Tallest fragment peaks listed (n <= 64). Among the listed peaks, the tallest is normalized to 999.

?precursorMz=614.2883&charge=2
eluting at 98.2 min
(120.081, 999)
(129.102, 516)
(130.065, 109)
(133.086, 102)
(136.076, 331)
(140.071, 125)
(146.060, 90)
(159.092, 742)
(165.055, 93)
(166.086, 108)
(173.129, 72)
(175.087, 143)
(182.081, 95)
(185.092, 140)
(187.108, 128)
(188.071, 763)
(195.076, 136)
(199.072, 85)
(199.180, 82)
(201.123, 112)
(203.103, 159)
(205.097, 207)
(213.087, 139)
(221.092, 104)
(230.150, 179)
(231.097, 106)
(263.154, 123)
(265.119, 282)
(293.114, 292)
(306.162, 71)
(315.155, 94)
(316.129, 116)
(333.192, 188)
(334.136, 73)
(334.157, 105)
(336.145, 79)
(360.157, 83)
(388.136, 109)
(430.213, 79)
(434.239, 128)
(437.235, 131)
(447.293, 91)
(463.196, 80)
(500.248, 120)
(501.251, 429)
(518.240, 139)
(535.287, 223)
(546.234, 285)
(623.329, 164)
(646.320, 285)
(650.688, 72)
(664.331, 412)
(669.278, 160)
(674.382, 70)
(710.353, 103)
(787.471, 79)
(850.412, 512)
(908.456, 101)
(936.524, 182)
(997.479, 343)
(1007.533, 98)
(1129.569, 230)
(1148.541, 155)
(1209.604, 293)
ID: ETFWETTKW, probability 99%
Modified residues: none; Theoretical neutral mass: 1226.5608 Da; Error: +1.0 ppm; Bonds covered: 7 of 8; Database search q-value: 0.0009; Protein: Tripeptidyl-peptidase 2 (TPP2, P29144); Protein's organism: Homo sapiens
Peak assignments: imm(F) (120.081), imm(W) (159.092), a2 (203.103), y1 (205.097), b2-H2O (213.087), b2 (231.097), y2 (333.192), b3-H2O (360.157), y3 (434.239), internal FWE (463.196), y4 (535.287), b4-H2O (546.234), y5-H2O (646.320), y5 (664.331), y6 (850.412), y7 (997.479)

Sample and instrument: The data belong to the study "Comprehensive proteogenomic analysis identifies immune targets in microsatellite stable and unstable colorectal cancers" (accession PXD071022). Organism(s): Homo sapiens. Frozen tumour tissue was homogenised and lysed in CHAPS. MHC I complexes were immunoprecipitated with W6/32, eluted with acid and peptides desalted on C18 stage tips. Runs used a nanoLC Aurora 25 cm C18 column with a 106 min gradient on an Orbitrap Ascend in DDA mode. The sample: material: primary tumor tissue (large intestine); clinical group: colorectal adenocarcinoma; extract: HLA class I peptides (W6/32 immunoprecipitation). Undigested sample; no protease applied. MS instrument: Orbitrap Ascend.